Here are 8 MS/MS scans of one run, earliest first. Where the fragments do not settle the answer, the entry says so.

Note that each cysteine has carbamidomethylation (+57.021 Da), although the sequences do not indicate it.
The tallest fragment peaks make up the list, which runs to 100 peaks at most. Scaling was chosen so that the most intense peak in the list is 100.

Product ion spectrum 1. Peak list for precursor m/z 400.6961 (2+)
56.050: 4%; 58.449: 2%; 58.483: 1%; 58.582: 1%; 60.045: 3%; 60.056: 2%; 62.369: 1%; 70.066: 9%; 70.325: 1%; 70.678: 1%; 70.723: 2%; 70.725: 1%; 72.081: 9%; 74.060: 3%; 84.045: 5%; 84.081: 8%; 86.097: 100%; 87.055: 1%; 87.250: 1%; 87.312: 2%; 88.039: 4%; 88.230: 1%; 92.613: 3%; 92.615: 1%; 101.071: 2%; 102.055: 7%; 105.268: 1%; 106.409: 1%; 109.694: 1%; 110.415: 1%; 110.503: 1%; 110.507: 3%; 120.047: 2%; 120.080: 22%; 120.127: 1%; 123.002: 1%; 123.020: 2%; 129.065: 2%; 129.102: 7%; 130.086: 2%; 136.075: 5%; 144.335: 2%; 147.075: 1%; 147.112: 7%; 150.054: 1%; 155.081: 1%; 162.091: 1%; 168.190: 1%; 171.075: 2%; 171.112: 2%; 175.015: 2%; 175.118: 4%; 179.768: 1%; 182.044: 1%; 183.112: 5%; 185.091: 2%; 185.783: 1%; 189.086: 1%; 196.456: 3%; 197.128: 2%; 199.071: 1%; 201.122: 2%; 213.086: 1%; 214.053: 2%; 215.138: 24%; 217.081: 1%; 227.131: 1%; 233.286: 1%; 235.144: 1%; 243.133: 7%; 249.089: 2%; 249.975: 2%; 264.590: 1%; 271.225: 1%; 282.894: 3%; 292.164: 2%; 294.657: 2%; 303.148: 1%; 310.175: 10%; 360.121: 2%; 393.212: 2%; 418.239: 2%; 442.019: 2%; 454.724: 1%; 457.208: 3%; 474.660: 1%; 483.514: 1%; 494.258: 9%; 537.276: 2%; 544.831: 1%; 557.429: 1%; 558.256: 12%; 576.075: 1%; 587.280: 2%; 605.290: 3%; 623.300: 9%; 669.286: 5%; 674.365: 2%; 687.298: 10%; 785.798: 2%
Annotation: none made
Best match: none found

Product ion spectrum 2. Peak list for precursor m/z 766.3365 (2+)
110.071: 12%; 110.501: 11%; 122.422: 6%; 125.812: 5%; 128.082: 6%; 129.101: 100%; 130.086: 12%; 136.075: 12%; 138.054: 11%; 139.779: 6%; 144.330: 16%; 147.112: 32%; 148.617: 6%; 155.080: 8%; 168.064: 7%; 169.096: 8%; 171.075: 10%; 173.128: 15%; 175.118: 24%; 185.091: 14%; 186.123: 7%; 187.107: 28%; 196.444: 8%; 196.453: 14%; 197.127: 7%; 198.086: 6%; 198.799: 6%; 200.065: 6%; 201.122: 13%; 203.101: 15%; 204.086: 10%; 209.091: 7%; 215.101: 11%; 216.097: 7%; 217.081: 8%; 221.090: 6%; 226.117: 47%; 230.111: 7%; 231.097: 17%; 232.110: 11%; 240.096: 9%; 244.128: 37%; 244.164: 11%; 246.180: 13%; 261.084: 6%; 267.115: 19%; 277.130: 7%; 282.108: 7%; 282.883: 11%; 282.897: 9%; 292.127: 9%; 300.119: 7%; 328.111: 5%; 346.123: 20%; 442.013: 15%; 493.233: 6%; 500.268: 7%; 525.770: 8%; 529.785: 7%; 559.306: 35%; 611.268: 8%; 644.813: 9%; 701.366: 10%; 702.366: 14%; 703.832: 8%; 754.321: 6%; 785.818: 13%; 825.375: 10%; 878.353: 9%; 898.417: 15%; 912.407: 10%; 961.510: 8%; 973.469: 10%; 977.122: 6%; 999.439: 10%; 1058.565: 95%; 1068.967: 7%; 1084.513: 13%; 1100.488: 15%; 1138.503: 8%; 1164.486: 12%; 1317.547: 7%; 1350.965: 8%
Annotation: none made
Best match: unassigned

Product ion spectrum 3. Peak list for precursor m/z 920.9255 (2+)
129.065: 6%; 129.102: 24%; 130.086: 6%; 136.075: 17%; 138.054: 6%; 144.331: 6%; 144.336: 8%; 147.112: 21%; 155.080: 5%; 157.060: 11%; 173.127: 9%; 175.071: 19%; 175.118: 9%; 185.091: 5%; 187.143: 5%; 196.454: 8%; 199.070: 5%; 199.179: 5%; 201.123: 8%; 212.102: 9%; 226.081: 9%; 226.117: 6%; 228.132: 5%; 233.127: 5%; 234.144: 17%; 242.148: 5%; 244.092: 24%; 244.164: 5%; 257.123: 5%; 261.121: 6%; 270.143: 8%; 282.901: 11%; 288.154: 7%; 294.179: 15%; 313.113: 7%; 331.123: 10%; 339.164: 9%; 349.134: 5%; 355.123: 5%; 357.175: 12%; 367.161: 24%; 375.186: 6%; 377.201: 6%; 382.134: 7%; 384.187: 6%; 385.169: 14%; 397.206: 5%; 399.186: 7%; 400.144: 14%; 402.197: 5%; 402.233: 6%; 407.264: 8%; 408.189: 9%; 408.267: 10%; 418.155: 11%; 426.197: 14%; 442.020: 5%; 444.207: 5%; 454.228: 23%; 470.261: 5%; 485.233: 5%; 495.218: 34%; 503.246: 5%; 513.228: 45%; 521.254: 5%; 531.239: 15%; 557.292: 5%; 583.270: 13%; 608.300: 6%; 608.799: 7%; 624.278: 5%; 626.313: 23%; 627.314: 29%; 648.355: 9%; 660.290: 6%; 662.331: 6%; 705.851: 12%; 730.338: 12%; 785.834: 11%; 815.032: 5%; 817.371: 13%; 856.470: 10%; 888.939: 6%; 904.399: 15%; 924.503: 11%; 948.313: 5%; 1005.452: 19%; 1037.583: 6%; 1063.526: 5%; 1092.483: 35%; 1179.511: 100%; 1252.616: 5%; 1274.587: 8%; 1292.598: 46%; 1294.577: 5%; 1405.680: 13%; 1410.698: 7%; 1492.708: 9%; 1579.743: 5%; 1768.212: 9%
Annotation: none made
Best match: none found

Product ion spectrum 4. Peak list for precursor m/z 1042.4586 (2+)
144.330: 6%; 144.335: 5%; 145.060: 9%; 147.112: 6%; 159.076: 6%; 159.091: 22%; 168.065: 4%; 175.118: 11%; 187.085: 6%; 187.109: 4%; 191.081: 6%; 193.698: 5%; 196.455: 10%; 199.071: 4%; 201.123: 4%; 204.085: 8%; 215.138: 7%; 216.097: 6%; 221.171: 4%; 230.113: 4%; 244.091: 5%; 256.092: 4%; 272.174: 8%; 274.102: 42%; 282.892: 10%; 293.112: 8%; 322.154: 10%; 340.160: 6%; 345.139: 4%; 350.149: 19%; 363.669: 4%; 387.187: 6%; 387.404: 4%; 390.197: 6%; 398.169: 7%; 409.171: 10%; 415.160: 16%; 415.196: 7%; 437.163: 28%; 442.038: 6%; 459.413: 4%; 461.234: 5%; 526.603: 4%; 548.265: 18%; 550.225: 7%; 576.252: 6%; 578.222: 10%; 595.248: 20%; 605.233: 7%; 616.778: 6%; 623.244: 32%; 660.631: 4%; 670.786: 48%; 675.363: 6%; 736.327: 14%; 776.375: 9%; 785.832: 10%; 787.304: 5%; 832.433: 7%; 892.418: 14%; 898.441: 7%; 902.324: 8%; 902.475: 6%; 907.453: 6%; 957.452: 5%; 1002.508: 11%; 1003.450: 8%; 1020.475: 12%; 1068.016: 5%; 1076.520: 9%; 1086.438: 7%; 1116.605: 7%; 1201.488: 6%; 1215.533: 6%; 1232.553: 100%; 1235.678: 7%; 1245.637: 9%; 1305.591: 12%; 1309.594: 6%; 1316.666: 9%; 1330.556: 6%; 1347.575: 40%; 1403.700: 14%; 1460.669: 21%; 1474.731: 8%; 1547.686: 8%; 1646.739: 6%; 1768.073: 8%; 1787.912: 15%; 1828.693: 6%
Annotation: none made
Best match: no confident match

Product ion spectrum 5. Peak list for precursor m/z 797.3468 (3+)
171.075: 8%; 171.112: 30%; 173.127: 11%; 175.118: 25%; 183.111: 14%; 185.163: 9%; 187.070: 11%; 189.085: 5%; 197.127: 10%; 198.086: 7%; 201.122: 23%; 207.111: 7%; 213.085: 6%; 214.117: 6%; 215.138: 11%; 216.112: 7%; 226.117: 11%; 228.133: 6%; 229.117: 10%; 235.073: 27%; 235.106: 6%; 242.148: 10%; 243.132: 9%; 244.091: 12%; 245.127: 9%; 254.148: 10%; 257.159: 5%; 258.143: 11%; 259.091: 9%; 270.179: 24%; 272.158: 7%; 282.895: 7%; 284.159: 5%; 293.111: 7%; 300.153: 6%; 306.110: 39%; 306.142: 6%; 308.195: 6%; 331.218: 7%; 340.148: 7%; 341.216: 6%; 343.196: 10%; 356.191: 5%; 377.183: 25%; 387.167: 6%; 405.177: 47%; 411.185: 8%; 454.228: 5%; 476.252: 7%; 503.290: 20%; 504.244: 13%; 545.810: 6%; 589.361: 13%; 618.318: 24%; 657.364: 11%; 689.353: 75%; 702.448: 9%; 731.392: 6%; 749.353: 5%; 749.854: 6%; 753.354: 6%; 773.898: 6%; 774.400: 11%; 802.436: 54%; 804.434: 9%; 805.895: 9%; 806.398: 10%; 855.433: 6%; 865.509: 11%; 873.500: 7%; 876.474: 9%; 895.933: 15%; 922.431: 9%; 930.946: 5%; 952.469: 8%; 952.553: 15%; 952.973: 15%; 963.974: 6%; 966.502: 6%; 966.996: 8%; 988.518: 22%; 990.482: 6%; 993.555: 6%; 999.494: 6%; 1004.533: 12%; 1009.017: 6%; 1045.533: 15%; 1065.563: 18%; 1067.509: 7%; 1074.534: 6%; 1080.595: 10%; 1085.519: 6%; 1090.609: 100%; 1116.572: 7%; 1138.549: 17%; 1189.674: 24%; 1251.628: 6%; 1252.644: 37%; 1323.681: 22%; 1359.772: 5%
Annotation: none made
Best match: no reliable match

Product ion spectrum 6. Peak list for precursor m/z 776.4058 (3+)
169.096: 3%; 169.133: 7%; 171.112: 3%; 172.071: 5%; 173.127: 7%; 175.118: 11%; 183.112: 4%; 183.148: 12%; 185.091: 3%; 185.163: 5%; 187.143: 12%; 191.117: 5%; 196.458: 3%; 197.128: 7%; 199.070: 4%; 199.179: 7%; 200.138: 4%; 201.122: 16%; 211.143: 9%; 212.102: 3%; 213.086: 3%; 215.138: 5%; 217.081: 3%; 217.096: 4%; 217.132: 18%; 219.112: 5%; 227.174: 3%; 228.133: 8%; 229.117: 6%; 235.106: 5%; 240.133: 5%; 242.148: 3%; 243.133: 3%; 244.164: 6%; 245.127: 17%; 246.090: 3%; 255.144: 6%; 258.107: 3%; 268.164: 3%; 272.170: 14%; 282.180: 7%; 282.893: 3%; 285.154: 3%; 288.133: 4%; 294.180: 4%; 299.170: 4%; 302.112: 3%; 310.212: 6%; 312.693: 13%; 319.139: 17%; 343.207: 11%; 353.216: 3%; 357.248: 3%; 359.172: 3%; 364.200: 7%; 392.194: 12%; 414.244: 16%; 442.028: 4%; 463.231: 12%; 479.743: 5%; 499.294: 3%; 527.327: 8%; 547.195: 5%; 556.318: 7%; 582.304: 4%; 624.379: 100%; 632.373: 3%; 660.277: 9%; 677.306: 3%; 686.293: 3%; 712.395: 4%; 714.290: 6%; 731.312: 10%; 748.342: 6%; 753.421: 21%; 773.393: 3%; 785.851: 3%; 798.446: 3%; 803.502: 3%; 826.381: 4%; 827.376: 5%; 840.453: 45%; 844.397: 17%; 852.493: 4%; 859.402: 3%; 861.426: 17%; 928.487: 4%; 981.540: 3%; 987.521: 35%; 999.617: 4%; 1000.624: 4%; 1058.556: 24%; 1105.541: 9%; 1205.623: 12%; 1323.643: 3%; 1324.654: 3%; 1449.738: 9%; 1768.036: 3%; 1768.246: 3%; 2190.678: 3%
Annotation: none made
Best match: not identified

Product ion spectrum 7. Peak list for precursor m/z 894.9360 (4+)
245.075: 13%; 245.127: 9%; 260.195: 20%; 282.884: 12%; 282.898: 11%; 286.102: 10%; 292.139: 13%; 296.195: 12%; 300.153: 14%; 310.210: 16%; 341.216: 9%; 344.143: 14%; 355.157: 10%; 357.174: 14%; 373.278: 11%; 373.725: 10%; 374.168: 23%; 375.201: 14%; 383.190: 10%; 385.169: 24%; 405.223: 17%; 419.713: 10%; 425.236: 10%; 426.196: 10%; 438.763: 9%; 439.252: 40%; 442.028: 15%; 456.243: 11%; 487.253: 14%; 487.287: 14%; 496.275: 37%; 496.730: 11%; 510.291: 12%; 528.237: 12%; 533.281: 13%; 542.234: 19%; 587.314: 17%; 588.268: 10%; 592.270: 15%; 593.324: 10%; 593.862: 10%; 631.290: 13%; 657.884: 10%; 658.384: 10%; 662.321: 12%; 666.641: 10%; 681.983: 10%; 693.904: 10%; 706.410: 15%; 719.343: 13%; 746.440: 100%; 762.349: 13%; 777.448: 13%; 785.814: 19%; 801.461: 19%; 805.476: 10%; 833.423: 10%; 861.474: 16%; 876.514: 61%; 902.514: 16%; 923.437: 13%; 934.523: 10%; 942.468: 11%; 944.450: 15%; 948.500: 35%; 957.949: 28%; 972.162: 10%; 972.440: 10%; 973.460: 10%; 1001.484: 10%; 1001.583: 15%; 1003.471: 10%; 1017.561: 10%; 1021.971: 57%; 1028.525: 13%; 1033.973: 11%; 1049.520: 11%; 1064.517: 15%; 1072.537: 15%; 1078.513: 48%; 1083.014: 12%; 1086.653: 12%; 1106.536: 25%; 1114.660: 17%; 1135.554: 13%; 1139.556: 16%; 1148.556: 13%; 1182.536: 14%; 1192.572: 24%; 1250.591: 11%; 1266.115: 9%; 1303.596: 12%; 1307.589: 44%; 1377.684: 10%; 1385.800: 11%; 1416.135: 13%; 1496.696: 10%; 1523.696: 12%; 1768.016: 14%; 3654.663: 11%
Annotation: none made
Best match: no reliable match

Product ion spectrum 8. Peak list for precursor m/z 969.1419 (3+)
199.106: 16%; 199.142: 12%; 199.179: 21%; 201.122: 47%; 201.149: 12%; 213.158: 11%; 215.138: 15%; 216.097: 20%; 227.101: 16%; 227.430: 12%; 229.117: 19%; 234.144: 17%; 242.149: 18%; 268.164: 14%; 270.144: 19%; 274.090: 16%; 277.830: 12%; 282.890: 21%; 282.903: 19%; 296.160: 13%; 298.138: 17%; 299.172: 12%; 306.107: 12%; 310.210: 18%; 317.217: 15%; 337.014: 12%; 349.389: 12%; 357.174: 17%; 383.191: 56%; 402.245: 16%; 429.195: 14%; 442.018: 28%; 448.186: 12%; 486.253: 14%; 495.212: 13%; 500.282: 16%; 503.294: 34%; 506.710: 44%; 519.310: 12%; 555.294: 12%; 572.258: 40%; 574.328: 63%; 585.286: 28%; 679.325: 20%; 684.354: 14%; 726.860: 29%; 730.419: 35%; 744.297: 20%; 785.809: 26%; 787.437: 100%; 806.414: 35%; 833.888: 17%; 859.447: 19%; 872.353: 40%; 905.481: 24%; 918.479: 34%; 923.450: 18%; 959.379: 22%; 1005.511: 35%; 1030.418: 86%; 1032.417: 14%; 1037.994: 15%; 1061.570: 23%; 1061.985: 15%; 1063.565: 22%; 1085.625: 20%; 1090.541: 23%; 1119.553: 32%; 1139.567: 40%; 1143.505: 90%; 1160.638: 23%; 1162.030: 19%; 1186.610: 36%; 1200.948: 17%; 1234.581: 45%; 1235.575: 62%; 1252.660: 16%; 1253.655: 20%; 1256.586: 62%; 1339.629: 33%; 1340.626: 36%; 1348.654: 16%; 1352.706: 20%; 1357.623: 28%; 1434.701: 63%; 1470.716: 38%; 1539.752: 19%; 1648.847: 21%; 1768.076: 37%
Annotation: none made
Best match: no peptide assigned

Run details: The material is from Sparus aurata. The peptides come from proteins digested with trypsin. Analysis was carried out on Q Exactive.